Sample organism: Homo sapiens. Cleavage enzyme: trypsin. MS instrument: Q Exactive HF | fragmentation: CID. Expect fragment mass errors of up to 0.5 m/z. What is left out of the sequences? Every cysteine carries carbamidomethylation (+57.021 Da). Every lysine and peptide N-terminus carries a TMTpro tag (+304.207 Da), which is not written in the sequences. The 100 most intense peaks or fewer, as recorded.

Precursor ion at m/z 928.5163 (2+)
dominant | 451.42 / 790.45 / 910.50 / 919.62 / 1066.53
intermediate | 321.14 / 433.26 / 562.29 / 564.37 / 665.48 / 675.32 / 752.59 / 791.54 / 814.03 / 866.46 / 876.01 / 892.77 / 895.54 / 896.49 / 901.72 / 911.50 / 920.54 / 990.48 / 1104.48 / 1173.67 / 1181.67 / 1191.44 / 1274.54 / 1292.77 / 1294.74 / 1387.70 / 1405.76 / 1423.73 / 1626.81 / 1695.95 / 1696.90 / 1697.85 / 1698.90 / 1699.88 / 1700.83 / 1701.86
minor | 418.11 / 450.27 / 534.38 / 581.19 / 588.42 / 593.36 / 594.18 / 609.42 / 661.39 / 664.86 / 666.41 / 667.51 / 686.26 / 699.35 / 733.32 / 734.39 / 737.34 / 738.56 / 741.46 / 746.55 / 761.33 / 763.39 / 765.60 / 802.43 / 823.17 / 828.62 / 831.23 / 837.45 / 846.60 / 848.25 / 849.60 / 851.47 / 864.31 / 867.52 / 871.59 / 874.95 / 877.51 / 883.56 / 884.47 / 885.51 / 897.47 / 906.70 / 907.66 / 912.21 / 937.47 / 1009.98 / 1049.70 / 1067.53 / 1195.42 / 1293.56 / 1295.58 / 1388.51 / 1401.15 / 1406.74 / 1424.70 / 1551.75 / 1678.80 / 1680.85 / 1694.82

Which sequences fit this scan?
QELDEANSTIK (prob. 0.99)

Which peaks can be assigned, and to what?
433.26 b1
451.42 y1
534.38 a2
562.29 b2
564.37 y2
665.48 y3
666.41 y3 M+1
675.32 b3
752.59 y4
790.45 b4
791.54 b4 M+1
849.60 y5-NH3
866.46 y5
867.52 y5 M+1
919.62 prec-H2O++
937.47 y6
990.48 b6
1049.70 y7-NH3
1066.53 y7
1067.53 y7 M+1
1104.48 b7
1173.67 b8-H2O
1181.67 y8
1191.44 b8
1274.54 b9-H2O
1292.77 b9
1294.74 y9
1295.58 y9 M+1
1387.70 b10-H2O
1388.51 b10-H2O M+1
1405.76 b10
1423.73 y10
1424.70 y10 M+1

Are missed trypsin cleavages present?
Count: 0.

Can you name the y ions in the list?
y1, y2, y3, y4, y5, y6, y7, y8, y9 and y10.

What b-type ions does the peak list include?
b1, b2, b3, b4, b6, b7, b8, b9 and b10.